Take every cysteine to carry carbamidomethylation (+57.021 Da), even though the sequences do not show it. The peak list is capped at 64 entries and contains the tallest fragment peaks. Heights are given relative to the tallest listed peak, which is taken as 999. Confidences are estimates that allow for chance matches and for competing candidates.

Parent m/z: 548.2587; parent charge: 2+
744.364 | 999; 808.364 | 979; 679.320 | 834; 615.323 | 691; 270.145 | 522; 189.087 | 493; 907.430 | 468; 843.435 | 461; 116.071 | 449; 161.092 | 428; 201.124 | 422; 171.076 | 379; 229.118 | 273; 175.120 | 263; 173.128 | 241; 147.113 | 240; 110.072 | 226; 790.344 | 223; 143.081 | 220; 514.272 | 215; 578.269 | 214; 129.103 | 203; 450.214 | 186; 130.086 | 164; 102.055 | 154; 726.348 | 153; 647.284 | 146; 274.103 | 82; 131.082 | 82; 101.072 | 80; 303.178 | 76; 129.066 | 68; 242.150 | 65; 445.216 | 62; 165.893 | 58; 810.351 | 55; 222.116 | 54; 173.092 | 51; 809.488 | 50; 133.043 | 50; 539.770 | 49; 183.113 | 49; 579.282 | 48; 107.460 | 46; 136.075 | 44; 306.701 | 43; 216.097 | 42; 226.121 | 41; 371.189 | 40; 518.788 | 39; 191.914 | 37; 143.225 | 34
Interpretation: STVETQM[Oxidation]QR
Conf.: confident, 99%
Modified residues: oxidation on M7
Formula: C42H74N14O18S
Theoretical neutral mass: 1094.5026 Da
Precursor error: +0.2 ppm
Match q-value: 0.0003
Measured neutral mass: 1094.503 Da
Order not shown by the fragments: S1-T2
Labelled peaks:
mz,ion
101.072,immonium Q
102.055,immonium E
161.092,a2
171.076,b2-H2O
173.128,int(TV-CO)
175.120,y1
183.113,int(TV-H2O)
189.087,b2
201.124,int(TV)
229.118,int(VE)
270.145,b3-H2O
303.178,y2
445.216,y7-H2O++
450.214,y3
514.272,y4-CH4SO
578.269,y4
615.323,y5-CH4SO
679.320,y5
744.364,y6-CH4SO
808.364,y6
843.435,y7-CH4SO
907.430,y7

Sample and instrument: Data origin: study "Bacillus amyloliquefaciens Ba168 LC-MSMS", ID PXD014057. This sample is of Bacillus amyloliquefaciens origin. Sample details: strain: Ba168 (CGMCC 6462); material: culture supernatant proteins; medium: inorganic nitrogen medium (glucose, ammonium sulfate); time: 72 h; extract: ammonium sulfate precipitate, tryptic digest. For digestion, trypsin was used. Which instrument? Q Exactive.